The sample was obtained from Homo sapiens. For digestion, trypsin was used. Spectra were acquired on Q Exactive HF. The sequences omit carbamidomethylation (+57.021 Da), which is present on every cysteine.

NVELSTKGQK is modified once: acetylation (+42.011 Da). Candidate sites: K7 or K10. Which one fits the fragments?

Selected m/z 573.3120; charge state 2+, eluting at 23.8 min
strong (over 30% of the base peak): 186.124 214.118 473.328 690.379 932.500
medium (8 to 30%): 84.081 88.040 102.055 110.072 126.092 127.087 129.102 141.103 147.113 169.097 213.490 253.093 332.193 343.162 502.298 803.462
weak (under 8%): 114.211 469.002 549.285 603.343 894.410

The site is K7: NVELSTK[+42.0106]GQK. The modification must be on K7, not on K10, to fit y1 at 147.113 and y3 at 332.193.

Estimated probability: 0.99
Annotated peaks: y1 (147.113); y3 (332.193); y4 (502.298); y5 (603.343); y6 (690.379); y7 (803.462); y8 (932.500); b2 (214.118); b3 (343.162); y1-H2O (129.102); a2 (186.124); imm K-NH3 (84.081); imm E (102.055); imm K(ac)-NH3 (126.092)